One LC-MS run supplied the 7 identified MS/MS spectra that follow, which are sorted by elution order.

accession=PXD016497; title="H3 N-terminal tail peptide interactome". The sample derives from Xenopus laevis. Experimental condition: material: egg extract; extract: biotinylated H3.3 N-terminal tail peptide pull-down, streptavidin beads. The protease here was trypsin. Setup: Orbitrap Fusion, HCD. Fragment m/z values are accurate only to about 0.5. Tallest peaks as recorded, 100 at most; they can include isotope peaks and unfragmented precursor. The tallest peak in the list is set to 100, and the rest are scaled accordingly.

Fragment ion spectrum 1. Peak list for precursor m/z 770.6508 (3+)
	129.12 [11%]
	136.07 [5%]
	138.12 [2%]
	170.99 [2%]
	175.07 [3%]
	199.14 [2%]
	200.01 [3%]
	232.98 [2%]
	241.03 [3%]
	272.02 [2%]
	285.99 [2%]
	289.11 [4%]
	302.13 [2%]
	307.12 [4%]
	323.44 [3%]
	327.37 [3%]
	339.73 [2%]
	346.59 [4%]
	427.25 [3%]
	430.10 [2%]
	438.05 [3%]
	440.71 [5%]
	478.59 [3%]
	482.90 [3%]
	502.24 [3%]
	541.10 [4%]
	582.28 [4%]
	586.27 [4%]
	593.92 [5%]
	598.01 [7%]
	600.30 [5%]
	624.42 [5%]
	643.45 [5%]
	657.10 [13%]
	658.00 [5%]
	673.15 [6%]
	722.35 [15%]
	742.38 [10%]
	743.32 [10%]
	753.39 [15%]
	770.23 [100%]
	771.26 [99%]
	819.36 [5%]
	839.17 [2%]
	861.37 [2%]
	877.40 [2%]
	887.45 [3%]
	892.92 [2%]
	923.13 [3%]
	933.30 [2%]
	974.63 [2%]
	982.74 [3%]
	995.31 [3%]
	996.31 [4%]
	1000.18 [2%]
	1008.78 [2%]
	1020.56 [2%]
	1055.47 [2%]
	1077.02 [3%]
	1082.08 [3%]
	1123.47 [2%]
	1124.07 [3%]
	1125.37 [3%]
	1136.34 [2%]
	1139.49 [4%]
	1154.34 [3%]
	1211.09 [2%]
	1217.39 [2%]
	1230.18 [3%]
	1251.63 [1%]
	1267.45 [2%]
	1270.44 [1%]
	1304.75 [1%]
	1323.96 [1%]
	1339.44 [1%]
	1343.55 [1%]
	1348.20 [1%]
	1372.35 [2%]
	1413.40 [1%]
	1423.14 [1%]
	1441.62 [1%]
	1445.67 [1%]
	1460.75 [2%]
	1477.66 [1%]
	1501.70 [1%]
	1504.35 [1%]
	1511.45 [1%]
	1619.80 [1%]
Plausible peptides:
* SSGGSGSGPYGGGYGSGGGGGGGGSYGGR	90%
Precursor error: -1.0 ppm | Intensity explained: 6% | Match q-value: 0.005 | Residues the ladder does not order: S1-Y14, G15-S16, G23-R29
What each peak is: 136.07 -> immonium Y | 1139.49 -> y(15) | 586.27 -> b(14)++ | 327.37 -> y(7)++ | 502.24 -> b(7)-H2O | 995.31 -> y(13) | 933.30 -> b(12)-H2O | 1372.35 -> b(17) | 1619.80 -> y(20)-NH3

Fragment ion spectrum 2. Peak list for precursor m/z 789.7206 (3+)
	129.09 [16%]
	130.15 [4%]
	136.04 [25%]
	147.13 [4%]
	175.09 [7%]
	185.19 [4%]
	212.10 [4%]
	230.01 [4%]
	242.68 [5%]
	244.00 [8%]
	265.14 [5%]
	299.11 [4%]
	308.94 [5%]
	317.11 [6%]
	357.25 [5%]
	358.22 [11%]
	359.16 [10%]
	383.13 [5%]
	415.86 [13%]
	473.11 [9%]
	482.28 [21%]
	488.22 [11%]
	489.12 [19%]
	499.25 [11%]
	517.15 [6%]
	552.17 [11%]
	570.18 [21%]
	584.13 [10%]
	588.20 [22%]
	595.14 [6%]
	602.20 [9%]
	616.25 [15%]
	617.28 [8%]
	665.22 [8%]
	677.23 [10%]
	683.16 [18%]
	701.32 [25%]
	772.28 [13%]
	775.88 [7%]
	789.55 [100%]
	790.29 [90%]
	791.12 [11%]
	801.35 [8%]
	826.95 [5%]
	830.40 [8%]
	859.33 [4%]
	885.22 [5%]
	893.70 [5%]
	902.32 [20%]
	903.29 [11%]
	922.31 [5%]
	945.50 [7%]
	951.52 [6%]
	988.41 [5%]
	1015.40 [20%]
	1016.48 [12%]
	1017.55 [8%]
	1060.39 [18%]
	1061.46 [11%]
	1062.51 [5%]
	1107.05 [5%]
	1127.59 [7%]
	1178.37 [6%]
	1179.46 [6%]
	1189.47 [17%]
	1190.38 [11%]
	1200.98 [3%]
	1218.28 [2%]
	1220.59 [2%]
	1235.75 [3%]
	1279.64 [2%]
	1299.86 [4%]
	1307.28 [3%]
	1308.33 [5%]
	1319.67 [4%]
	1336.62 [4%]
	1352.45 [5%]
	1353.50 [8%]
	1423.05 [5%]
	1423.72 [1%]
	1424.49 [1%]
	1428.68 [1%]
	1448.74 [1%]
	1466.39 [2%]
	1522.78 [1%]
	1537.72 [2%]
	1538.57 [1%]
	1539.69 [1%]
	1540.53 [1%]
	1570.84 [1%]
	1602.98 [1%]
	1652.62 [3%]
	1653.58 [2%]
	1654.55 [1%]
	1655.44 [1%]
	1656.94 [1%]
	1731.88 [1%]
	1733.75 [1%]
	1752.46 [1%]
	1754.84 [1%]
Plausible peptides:
* LGLMRDDTIYEDDDVKEAIR	99%
Precursor error: -1.0 ppm | Intensity explained: 36% | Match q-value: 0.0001 | Residues the ladder does not order: G2-D7, A18-I19
What each peak is: 136.04 -> immonium Y | 902.32 -> b(8) | 1015.40 -> b(9) | 489.12 -> y(12)+++ | 1060.39 -> y(9) | 1189.47 -> y(10) | 616.25 -> y(5) | 415.86 -> y(7)++ | 1016.48 -> b(9) isotope | 903.29 -> b(8) isotope | 358.22 -> y(6)++ | 1061.46 -> y(9) isotope | 1190.38 -> y(10) isotope | 488.22 -> y(4) | 359.16 -> y(3) | 677.23 -> y(11)++ | 473.11 -> y(8)++ | 617.28 -> y(5) isotope | 801.35 -> b(7) | 830.40 -> y(7) | 175.09 -> y(1) | 1127.59 -> y(19)++ | 945.50 -> y(8) | 595.14 -> y(10)++ | 1178.37 -> b(10) | 885.22 -> b(8)-NH3 | 826.95 -> b(14)++ | 1352.45 -> y(11) | 1652.62 -> b(14) | 1653.58 -> b(14) isotope | 1537.72 -> b(13) | 1538.57 -> b(13) isotope | 1733.75 -> b(15)-H2O

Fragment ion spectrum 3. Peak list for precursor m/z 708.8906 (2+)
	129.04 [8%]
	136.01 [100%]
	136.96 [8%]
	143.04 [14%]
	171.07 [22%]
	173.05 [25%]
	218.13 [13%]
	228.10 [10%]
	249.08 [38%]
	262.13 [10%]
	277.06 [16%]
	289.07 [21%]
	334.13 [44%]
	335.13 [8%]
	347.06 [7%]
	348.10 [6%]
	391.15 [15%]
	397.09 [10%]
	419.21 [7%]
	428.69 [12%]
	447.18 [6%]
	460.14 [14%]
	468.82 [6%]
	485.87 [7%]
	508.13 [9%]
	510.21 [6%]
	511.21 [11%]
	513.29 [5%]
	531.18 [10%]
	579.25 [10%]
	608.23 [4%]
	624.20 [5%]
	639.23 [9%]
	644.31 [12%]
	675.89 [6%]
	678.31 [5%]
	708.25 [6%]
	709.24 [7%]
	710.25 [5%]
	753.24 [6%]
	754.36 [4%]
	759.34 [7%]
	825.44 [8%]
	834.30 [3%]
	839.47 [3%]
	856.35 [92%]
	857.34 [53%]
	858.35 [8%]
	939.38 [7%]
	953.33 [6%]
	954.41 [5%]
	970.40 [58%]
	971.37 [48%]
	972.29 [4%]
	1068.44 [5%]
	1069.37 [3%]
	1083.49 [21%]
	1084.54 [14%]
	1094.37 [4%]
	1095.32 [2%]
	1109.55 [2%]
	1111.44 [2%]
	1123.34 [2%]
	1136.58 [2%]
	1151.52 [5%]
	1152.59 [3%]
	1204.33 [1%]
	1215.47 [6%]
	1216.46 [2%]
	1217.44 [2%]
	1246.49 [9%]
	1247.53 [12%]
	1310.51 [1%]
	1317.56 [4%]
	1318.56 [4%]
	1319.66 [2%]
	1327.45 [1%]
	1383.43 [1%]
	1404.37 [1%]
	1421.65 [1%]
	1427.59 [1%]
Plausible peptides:
* VAYINPDLALEAK	99%
Precursor error: +0.4 ppm | Intensity explained: 58% | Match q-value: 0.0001 | Residues the ladder does not order: A12-K13
What each peak is: 136.01 -> immonium Y | 856.35 -> y(8) | 970.40 -> y(9) | 857.34 -> y(8) isotope | 334.13 -> b(3) | 171.07 -> b(2) | 1083.49 -> y(10) | 1084.54 -> y(10) isotope | 143.04 -> a(2) | 460.14 -> y(4) | 218.13 -> y(2) | 644.31 -> y(6) | 428.69 -> y(8)++ | 531.18 -> y(5) | 1246.49 -> y(11) | 129.04 -> y(1)-H2O | 939.38 -> b(9)-H2O | 759.34 -> y(7) | 419.21 -> a(4) | 347.06 -> y(3) | 485.87 -> y(9)++ | 953.33 -> y(9)-NH3 | 447.18 -> b(4) | 513.29 -> y(5)-H2O | 1317.56 -> y(12) | 1318.56 -> y(12) isotope | 839.47 -> y(8)-NH3

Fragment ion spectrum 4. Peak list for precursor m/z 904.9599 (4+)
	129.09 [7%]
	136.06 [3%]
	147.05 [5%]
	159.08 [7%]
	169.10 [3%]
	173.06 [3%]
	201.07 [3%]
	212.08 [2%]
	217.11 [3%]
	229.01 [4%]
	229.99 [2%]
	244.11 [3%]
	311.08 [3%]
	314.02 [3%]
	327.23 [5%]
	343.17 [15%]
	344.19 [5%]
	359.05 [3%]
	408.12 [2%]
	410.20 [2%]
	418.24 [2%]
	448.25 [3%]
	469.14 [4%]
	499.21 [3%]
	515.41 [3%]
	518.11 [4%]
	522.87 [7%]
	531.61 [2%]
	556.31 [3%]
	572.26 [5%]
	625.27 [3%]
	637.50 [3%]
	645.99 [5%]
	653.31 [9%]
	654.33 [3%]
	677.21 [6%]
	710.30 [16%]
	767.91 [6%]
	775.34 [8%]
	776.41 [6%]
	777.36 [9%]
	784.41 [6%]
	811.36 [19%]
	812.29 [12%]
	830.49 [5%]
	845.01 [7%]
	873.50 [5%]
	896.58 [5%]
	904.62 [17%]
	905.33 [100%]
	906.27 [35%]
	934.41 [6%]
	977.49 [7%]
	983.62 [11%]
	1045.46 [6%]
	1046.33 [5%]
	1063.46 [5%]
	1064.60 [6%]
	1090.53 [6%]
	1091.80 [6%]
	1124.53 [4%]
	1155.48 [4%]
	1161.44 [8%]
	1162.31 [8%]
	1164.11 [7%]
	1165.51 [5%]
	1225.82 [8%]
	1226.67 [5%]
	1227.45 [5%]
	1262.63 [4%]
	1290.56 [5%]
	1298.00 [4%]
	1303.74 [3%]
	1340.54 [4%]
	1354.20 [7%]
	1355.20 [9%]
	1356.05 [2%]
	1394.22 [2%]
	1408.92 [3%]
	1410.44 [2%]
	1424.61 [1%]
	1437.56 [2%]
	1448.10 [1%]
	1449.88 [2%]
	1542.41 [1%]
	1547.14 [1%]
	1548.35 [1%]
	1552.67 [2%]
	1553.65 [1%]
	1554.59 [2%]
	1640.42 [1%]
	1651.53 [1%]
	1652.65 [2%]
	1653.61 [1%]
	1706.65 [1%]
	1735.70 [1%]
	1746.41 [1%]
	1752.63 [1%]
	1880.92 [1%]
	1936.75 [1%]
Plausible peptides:
* FLRSVGDGETVEFDVVEGEKGAEAANVTGPGGVPVK	99%
Precursor error: +1.3 ppm | Intensity explained: 34% | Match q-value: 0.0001 | Residues the ladder does not order: F1-D7, G8-T10, V11-E12, E17-G18, E19-E23, A24-N26, G32-V33
What each peak is: 811.36 -> y(9) | 710.30 -> y(8) | 343.17 -> y(3) | 812.29 -> y(9) isotope | 983.62 -> y(21)++ | 777.36 -> b(14)++ | 653.31 -> y(7) | 775.34 -> b(7) | 1225.82 -> b(23)++ | 1164.11 -> y(24)++ | 1354.20 -> b(26)++ | 129.09 -> y(1)-H2O | 934.41 -> y(20)++ | 1045.46 -> b(10)-NH3 | 1090.53 -> y(23)++ | 147.05 -> y(1) | 645.99 -> b(12)++ | 327.23 -> y(7)++ | 1290.56 -> b(12) | 1046.33 -> b(10)-NH3 isotope | 1124.53 -> b(34)+++ | 229.01 -> y(2)-NH3 | 556.31 -> y(6) | 654.33 -> y(7) isotope | 499.21 -> y(5) | 531.61 -> b(10)++ | 1437.56 -> b(13) | 1552.67 -> b(14) | 1553.65 -> b(14) isotope | 1651.53 -> b(15) | 1936.75 -> b(18)

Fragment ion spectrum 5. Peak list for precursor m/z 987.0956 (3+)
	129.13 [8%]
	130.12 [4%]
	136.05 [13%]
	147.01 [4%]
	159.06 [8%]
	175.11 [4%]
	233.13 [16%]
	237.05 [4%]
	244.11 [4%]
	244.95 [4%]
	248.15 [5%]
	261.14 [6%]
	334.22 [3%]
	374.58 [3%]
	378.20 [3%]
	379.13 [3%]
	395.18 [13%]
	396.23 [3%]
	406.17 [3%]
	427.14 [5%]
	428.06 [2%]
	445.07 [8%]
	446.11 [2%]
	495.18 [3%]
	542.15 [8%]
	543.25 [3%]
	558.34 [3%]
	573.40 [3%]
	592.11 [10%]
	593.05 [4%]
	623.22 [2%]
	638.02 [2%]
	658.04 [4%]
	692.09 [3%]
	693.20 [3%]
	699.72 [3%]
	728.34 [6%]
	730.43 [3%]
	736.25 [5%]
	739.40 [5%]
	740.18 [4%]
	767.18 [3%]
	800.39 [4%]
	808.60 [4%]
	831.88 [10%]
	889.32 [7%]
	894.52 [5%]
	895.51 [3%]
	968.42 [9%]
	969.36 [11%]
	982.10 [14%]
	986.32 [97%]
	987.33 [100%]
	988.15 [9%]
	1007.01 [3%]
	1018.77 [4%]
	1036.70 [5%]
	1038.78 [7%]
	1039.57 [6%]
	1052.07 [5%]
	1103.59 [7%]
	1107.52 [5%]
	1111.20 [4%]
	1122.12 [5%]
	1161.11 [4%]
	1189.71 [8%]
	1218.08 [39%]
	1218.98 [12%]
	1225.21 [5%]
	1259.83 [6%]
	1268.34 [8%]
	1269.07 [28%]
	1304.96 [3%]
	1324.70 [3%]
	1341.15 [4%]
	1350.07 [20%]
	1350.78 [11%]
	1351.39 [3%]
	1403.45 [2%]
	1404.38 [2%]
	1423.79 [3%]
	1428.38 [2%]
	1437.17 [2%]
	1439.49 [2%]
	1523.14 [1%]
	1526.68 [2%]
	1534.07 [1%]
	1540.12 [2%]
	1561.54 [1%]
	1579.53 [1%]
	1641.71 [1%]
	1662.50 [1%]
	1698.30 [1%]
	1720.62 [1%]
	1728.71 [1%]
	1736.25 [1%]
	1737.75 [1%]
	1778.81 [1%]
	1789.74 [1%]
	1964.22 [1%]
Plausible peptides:
* LFYTGGDEIWDEEEEEEEEEGLRR	99%
Precursor error: -1.0 ppm | Intensity explained: 30% | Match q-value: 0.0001 | Residues the ladder does not order: E18-R23
What each peak is: 1218.08 -> y(20)++ | 1350.07 -> y(22)++ | 233.13 -> a(2) | 982.10 -> y(15)++ | 136.05 -> immonium Y | 831.88 -> y(13)++ | 968.42 -> a(9) | 1268.34 -> y(21)++ | 159.06 -> immonium W | 445.07 -> y(7)++ | 1189.71 -> y(19)++ | 1038.78 -> y(16)++ | 1103.59 -> y(17)++ | 889.32 -> y(14)++ | 261.14 -> b(2) | 1036.70 -> b(17)++ | 1161.11 -> y(18)++ | 1341.15 -> y(22)-H2O++ | 175.11 -> y(1) | 767.18 -> y(12)++ | 1423.79 -> y(23)++ | 693.20 -> y(16)+++ | 406.17 -> b(3)-H2O

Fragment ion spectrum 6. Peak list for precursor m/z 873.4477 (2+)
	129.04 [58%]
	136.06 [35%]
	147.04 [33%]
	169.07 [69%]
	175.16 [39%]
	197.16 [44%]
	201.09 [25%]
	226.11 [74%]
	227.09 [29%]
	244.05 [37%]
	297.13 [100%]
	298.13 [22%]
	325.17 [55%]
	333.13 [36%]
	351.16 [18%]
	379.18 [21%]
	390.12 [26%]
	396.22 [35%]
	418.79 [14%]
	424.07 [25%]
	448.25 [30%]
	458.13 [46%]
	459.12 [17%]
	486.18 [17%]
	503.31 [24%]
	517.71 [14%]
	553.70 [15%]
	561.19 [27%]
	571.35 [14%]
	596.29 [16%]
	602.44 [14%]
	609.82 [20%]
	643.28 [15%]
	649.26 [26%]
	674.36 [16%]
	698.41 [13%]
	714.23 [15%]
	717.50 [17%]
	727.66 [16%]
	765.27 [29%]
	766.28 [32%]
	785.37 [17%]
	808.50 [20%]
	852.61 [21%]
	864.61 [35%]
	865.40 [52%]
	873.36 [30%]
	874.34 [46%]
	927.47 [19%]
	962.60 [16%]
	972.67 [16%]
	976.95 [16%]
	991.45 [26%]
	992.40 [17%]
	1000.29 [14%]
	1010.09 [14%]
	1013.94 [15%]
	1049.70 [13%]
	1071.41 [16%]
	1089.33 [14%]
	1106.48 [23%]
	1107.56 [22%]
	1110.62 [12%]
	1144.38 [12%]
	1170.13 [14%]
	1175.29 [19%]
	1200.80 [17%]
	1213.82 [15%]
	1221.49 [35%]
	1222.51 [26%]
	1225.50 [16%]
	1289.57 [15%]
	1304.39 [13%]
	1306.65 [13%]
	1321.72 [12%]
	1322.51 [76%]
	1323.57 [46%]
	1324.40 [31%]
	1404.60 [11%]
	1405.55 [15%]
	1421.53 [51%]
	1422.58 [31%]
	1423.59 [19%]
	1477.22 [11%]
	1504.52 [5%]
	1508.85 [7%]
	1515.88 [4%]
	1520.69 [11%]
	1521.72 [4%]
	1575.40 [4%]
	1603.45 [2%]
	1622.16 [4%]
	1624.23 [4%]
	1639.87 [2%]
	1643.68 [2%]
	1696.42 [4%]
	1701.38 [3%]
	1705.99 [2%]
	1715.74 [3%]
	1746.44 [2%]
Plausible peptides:
* AGPVVTDNGNFLLDWK	99%
Precursor error: +1.4 ppm | Intensity explained: 40% | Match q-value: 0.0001 | Residues the ladder does not order: A1-G2, N8-F11
What each peak is: 297.13 -> a(4) | 1322.51 -> y(11) | 226.11 -> b(3) | 129.04 -> b(2) | 325.17 -> b(4) | 865.40 -> precursor-NH3++ | 1421.53 -> y(12) | 1323.57 -> y(11) isotope | 333.13 -> y(2) | 396.22 -> a(5) | 864.61 -> precursor-H2O++ | 1221.49 -> y(10) | 147.04 -> y(1) | 1422.58 -> y(12) isotope | 448.25 -> y(3) | 561.19 -> y(4) | 1222.51 -> y(10) isotope | 424.07 -> b(5) | 1106.48 -> y(9) | 674.36 -> y(5) | 553.70 -> y(9)++ | 1404.60 -> y(12)-NH3 | 1520.69 -> y(13) | 1521.72 -> y(13) isotope

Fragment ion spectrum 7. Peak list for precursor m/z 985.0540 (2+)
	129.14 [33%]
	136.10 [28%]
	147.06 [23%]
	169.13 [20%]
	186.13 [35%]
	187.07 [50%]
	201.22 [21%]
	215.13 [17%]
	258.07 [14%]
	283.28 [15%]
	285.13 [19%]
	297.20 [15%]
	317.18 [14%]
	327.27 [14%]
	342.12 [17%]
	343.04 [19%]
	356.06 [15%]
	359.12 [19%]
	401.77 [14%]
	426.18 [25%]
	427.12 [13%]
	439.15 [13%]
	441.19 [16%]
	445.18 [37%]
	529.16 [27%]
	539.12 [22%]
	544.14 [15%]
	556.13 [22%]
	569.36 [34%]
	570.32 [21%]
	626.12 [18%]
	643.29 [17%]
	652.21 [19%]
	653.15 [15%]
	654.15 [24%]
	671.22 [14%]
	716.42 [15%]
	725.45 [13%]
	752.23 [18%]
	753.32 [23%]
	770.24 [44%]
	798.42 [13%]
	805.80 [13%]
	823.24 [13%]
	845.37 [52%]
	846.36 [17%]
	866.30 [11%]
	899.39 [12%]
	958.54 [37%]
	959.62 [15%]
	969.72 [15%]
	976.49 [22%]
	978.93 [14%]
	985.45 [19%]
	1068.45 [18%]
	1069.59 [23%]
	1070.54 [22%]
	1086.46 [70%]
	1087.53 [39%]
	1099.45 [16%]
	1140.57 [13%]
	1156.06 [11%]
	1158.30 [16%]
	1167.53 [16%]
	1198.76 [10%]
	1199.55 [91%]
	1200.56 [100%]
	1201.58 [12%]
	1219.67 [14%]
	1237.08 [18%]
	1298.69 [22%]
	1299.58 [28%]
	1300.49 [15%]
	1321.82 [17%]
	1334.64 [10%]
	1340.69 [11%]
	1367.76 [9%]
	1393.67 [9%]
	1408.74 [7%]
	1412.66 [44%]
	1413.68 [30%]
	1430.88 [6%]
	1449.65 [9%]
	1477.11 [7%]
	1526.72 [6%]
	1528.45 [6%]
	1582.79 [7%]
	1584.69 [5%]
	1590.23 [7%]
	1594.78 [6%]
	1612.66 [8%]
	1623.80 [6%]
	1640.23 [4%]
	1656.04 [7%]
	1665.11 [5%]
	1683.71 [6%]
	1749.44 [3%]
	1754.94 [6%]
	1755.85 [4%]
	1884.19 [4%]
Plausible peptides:
* TLDGGLNVIQLETAVGAAVK	99%
Precursor error: +2.2 ppm | Intensity explained: 49% | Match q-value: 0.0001 | Residues the ladder does not order: T1-L2, D3-G4, G5-L6, T13-A14, G16-A17, A18-V19
What each peak is: 1199.55 -> y(12) | 1086.46 -> y(11) | 845.37 -> y(9) | 187.07 -> a(2) | 770.24 -> b(8) | 1412.66 -> y(14) | 1087.53 -> y(11) isotope | 445.18 -> y(5) | 958.54 -> y(10) | 129.14 -> y(1)-H2O | 1413.68 -> y(14) isotope | 529.16 -> a(6) | 426.18 -> b(5)-H2O | 654.15 -> b(7)-NH3 | 147.06 -> y(1) | 1069.59 -> y(11)-NH3 | 753.32 -> b(8)-NH3 | 1298.69 -> y(13) | 539.12 -> b(6)-H2O | 359.12 -> a(4) | 1068.45 -> y(11)-H2O | 752.23 -> b(8)-H2O | 846.36 -> y(9) isotope | 643.29 -> a(7) | 215.13 -> b(2) | 959.62 -> y(10) isotope | 716.42 -> y(8) | 544.14 -> y(6) | 671.22 -> b(7) | 317.18 -> y(3) | 866.30 -> b(9)-NH3 | 1408.74 -> b(14)-NH3 | 1582.79 -> y(16) | 1754.94 -> y(18) | 1755.85 -> y(18) isotope